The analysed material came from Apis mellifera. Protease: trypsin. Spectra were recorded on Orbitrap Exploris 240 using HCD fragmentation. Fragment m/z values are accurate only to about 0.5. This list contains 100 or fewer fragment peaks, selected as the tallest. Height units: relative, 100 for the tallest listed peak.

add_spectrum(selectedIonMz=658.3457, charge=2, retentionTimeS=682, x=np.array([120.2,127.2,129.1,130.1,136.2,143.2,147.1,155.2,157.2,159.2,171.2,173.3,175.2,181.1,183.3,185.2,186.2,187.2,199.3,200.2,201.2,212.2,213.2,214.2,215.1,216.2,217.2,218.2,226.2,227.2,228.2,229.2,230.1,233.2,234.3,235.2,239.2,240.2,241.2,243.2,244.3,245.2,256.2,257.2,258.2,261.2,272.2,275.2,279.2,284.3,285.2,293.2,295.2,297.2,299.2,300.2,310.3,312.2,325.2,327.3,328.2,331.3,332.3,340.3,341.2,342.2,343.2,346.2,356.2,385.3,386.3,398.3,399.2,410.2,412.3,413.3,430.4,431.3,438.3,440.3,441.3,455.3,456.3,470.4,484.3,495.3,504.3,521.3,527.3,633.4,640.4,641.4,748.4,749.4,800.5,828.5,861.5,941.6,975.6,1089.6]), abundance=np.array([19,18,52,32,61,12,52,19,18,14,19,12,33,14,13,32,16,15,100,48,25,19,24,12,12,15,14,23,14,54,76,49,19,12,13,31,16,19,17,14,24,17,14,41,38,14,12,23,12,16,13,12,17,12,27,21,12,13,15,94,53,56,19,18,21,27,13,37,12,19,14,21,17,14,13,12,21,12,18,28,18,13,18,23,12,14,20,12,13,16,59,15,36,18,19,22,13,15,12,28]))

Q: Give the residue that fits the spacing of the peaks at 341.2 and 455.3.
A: Gap: 114.1 | Match: asparagine (N) | Residue mass: 114.0

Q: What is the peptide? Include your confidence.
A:
- IINNIDETQQK	99%

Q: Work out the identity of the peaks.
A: [(147.1, "y1"), (275.2, "y2"), (504.3, "y4"), (633.4, "y5"), (748.4, "y6"), (861.5, "y7"), (975.6, "y8"), (1089.6, "y9"), (227.2, "b2"), (341.2, "b3"), (455.3, "b4"), (129.1, "y1-H2O"), (257.2, "y2-H2O"), (385.3, "y3-H2O"), (438.3, "b4-NH3"), (199.3, "a2"), (749.4, "y6 iso1")]

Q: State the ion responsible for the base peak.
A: m/z 199.3 is identified as a2, representing the first 2 residues (II), charge 1+, minus CO.

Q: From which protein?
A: Protein KRI1 homolog (LOC724948, A0A7M7MW33), residues 656 to 666.

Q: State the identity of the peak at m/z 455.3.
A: m/z 455.3, ion b4, the first 4 residues (IINN), charge 1+.

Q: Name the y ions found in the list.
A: y1, y2, y4, y5, y6, y7, y8 and y9.